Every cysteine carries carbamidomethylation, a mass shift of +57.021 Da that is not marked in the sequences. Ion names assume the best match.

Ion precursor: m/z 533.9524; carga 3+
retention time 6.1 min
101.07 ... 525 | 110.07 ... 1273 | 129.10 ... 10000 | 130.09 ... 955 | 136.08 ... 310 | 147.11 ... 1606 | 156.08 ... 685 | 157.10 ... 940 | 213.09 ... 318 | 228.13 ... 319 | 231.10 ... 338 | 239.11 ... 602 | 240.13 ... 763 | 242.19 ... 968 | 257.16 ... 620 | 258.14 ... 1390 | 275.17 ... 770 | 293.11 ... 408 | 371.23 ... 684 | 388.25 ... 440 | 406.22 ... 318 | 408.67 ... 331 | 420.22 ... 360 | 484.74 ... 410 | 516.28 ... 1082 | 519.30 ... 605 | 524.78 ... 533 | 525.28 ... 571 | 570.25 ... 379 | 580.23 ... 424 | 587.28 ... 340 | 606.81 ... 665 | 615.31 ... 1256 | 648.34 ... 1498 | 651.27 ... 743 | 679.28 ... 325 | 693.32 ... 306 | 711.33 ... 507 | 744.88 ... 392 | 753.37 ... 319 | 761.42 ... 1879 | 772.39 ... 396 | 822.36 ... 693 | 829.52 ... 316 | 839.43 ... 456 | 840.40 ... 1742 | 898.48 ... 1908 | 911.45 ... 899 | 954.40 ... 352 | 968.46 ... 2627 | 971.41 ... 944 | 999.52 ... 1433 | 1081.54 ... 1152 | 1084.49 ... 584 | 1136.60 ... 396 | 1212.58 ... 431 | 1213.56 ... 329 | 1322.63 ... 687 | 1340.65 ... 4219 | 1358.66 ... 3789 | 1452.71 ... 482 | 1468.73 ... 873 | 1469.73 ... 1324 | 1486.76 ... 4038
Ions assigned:
101.07 → immonium Q
110.07 → immonium H
129.10 → y1-H2O
130.09 → y1-NH3
147.11 → y1
213.09 → int(ET-H2O)
231.10 → int(ET)
239.11 → int(TH)
242.19 → b2
257.16 → y2-H2O
258.14 → y2-NH3
275.17 → y2
371.23 → b3
388.25 → y3
420.22 → b7 2+
519.30 → y4
606.81 → b10 2+
615.31 → y10 2+
648.34 → y5
761.42 → y6
839.43 → b7
898.48 → y7
999.52 → y8
1081.54 → b9
1340.65 → y11-H2O
1358.66 → y11
1469.73 → y12-NH3
1486.76 → y12
Best hit: LKETETHLEMLQK [very strong, 99%]
Modified residues: none | Monoisotopic mass: 1598.8338 Da | Matched intensity: 67% | Bonds covered: 11 of 12

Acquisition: Proteolysis: trypsin. Acquired on Orbitrap Fusion Lumos.